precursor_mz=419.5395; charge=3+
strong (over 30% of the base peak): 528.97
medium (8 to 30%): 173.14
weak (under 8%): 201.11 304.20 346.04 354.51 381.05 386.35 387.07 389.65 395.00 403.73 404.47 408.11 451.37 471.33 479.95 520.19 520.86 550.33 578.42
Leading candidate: TVKS[+79.9663]PNVFER
Probability: 99%
Chemical formula: C52H86N15O19P | Calculated monoisotopic mass: 1255.5962 Da | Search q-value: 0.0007 | Protein: (thale cress) hypothetical protein (At1g72690, A0A178W3A7) | Protein positions: 11-20 | Measured neutral mass: 1255.597 Da
Identified fragments: a2 173.14 | b2 201.11 | y2 304.20 | y3 451.37 | y8-H3PO4²⁺ 479.95 | y8²⁺ 528.97 | y4 550.33 | y9²⁺ 578.42

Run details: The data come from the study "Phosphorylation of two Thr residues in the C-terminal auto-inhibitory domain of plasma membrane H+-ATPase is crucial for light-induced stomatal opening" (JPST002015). Organism: Arabidopsis thaliana. Conditions of this sample: material: guard cell protoplasts; extract: phosphopeptides (HAMMOC enrichment). Proteolysis was carried out with trypsin. MS used: LTQ Orbitrap. The fragment scans are low resolution (about ±0.5 m/z).